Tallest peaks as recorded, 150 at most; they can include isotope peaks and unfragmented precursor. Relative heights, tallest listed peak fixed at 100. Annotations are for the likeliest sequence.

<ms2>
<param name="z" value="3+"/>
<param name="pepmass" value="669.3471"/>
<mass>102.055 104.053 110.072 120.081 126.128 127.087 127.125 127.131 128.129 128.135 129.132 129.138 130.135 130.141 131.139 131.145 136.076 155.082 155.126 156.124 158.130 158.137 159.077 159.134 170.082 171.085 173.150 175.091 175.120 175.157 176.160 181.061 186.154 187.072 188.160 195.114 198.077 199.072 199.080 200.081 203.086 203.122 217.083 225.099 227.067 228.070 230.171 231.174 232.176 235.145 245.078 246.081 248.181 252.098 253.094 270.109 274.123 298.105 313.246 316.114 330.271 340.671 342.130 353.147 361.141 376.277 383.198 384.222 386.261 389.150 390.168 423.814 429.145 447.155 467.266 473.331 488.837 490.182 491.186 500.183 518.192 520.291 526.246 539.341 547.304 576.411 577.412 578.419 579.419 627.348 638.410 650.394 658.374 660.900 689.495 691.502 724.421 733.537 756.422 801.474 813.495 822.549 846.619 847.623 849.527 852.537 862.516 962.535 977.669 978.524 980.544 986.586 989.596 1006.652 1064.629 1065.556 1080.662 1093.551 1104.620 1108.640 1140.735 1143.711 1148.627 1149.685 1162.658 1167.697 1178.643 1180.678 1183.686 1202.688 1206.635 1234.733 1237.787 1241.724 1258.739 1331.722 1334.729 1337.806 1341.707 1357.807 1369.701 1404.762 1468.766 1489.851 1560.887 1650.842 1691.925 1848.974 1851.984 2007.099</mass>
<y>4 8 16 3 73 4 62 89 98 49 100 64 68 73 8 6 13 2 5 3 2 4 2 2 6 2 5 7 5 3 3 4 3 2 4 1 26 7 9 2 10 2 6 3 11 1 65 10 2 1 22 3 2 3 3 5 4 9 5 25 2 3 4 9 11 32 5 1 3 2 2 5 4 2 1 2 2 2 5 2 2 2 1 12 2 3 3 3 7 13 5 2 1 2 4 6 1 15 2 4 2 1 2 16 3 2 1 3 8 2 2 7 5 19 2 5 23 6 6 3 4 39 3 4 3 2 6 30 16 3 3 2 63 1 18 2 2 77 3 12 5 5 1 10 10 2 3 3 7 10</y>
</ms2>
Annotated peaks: y1 +K[+229.1629] at 376.277, y2 +K[+229.1629] at 733.537, y3 +L at 846.619, y3++ at 423.814, y4 +C[+57.0215] at 1006.652, y5 +H at 1143.711, y6 +D at 1258.739, y7 +V at 1357.807, b2 +ED at 245.078, b3 +A at 316.114, b4 +M at 447.155, b5 +A at 518.192, b2-H2O at 227.067, b3-H2O at 298.105, b4-H2O at 429.145, b5-H2O at 500.183, a1 at 102.055, a2 at 217.083, int. AMA at 274.123, int. DAMA at 389.150, Imm-M at 104.053, Imm-H at 110.072, tag ion at 230.171, tag reporter at 126.128, tag reporter at 127.125, tag reporter at 127.131, tag reporter at 128.129, tag reporter at 128.135, tag reporter at 129.132, tag reporter at 129.138, tag reporter at 130.135, tag reporter at 130.141, tag reporter at 131.139, tag reporter at 131.145, b2-H2O isotope at 228.070, tag ion isotope at 231.174, tag ion 2nd isotope at 232.176, b2 isotope at 246.081
Top hit: EDAMAMVDHC[+57.0215]LK[+229.1629]K[+229.1629] (prob. 99%)
Calculated mass: 2005.0201 Da; Matched intensity: 61%; Bonds covered: 11 of 12; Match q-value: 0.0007; Taxon: Homo sapiens; Order not fixed by the main ion series: E1-D2

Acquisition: The specimen is from Homo sapiens. Recorded for this sample: strain: iPSC line with NKX2-1 GFP and SFTPC tdTomato reporters; material: iPSC-derived alveolar epithelial type 2 cells; genotype: doxycycline-inducible KRAS G12D in AAVS1; extract: whole proteome; tmt mix: doxycycline vs vehicle. Protein cleavage by trypsin. Run on Q Exactive HF-X. Fragment m/z values are singly charged equivalents where a charge could be assigned, and as recorded otherwise.